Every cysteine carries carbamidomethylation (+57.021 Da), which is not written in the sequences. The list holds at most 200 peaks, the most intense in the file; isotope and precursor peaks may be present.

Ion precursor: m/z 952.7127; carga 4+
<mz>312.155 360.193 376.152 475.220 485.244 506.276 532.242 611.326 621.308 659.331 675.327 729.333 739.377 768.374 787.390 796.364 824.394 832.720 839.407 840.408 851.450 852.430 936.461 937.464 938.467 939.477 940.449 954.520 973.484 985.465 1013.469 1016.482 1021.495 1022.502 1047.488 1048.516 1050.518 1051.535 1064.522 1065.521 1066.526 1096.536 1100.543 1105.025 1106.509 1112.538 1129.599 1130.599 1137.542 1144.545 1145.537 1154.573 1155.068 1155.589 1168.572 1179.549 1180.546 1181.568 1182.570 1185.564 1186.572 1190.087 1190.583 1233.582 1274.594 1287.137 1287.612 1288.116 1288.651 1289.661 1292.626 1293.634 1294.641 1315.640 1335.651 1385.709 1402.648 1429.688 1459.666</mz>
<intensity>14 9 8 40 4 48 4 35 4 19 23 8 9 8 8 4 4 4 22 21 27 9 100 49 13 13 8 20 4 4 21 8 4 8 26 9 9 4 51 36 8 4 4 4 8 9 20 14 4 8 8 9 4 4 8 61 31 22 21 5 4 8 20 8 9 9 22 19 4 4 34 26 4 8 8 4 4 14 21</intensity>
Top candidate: [Delta:H(2)C(2)]-YGLDGNTIDFIGHAVALHTNDQHLDQPAFDTVMR
Estimated probability: 40%
Close rivals: another sequence or form (60%)
Observed mass: 3806.822 Da
What each peak is: 360.193: b3, 475.220: b4, 506.276: y4, 532.242: b5, 621.308: y5, 729.333: b7-H2O, 768.374: y6, 839.407: y7, 840.408: y7 iso1, 936.461: y8, 937.464: y8 iso1, 938.467: y8 iso2, 939.477: y8 iso3, 1047.488: y9-NH3, 1064.522: y9, 1065.521: y9 iso1, 1066.526: y9 iso2, 1096.536: y19-NH3²⁺, 1105.025: y19²⁺, 1154.573: y20²⁺, 1155.068: y20²⁺ iso1, 1179.549: y10, 1180.546: y10 iso1, 1181.568: b22-NH3²⁺, 1190.087: b22²⁺, 1190.583: b22²⁺ iso1, 1274.594: b12-H2O, 1287.137: y23²⁺, 1292.626: b12, 1293.634: b12 iso1, 1294.641: b12 iso2, 1429.688: b13

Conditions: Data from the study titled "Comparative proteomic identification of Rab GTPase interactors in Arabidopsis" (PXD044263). Species of origin: Arabidopsis thaliana. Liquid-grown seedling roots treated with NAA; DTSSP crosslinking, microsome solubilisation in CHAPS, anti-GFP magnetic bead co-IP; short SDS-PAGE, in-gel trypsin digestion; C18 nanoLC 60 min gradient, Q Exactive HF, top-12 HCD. Sample details: strain: Col-0; material: roots; treatment: naphthyl acetic acid; dose: 5 µM; time: 3 days after treatment (17 days growth); medium: 0.3x Murashige and Skoog, 1% sucrose, liquid; extract: anti-GFP co-immunoprecipitation of crosslinked microsomes. Digestion of the proteins employed trypsin.